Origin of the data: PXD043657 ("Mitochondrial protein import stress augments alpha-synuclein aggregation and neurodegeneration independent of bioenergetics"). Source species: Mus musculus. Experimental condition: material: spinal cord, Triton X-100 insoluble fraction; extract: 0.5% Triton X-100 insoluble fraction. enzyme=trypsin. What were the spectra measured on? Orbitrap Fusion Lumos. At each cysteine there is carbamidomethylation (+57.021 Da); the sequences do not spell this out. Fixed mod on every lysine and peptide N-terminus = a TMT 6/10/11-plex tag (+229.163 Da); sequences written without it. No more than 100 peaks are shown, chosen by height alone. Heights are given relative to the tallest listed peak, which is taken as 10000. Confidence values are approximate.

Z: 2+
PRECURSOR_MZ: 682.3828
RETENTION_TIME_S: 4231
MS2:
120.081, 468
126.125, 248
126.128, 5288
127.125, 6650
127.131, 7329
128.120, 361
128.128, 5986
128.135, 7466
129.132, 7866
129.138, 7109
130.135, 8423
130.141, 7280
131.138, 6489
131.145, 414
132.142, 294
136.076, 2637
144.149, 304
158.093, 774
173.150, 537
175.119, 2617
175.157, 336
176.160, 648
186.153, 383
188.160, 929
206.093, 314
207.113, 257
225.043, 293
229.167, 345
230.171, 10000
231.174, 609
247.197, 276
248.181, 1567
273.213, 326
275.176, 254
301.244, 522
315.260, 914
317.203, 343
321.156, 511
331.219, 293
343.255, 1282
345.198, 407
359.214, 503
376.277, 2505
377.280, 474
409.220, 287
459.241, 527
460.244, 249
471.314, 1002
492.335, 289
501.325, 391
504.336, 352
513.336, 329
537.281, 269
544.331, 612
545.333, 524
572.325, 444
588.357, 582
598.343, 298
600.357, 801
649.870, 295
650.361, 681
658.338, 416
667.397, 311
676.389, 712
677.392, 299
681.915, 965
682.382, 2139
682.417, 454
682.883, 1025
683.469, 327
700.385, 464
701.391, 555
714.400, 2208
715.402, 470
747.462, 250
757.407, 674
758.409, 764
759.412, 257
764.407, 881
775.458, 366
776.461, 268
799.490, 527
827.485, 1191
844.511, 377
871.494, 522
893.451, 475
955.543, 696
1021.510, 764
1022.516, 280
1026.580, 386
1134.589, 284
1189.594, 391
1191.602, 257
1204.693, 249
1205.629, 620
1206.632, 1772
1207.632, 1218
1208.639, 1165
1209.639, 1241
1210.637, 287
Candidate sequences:
#1 LQENLQAYR: 99%
Mods: only the fixed ones; Theoretical neutral mass: 1362.7459 Da; Share of listed intensity explained: 76%; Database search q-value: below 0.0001; Protein: Ciliary neurotrophic factor (Cntf, P51642); Species: Mus musculus; Observed mass: 1362.751 Da; Order taken from the database: none
Ions assigned:
m/z 126.125: tag reporter
m/z 126.128: tag reporter
m/z 127.125: tag reporter
m/z 127.131: tag reporter
m/z 128.128: tag reporter
m/z 128.135: tag reporter
m/z 129.132: tag reporter
m/z 129.138: tag reporter
m/z 130.135: tag reporter
m/z 130.141: tag reporter
m/z 131.138: tag reporter
m/z 131.145: tag reporter
m/z 132.142: tag reporter iso1
m/z 136.076: imm(Y)
m/z 158.093: y1-17
m/z 175.119: y1
m/z 230.171: intact tag
m/z 231.174: intact tag iso1
m/z 315.260: a1
m/z 321.156: y2-17
m/z 343.255: b1
m/z 409.220: y3
m/z 471.314: b2
m/z 537.281: y4
m/z 600.357: b3
m/z 650.361: y5
m/z 682.382: prec(2+)
m/z 682.883: prec(2+) iso1
m/z 714.400: b4
m/z 715.402: b4 iso1
m/z 764.407: y6
m/z 799.490: a5
m/z 827.485: b5
m/z 893.451: y7
m/z 955.543: b6
m/z 1021.510: y8
m/z 1022.516: y8 iso1
m/z 1026.580: b7